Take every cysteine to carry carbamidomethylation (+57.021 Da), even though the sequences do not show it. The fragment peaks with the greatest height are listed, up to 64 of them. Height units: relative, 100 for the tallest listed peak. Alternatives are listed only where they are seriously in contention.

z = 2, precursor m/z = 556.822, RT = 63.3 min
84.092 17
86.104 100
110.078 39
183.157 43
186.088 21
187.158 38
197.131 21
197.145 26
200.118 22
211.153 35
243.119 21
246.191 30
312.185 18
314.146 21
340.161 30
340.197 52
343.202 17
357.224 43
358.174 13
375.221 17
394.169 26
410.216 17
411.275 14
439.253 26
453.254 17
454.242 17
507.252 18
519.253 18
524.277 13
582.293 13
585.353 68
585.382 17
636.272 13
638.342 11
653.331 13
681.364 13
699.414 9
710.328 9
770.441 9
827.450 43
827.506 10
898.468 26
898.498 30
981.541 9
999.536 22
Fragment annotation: y(3) (375.221), y(5) (585.353), y(6) (699.414), y(7) (770.441), y(8) (827.450), y(9) (898.498), y(10) (999.536), b(4) (343.202), y(10)-H2O (981.541), b(2)-H2O (197.131), int(AGAN) (314.146), int(GANP) (340.161), int(PIEV) (439.253)
Assignment: ITAGANPIEVK
ID confidence: 0.99
Formula: C49H85N13O16
Calculated monoisotopic mass: 1111.6237 Da
Bonds covered: 7 of 10
Protein match: Chaperonin GroEL (groEL, P42383)
Location: 106-116
Organism: Helicobacter pylori
Measured neutral mass: 1111.629 Da
Order not shown by the fragments: P7-I8, E9-K11

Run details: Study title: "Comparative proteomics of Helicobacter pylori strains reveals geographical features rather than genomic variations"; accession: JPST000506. The digesting enzyme was trypsin.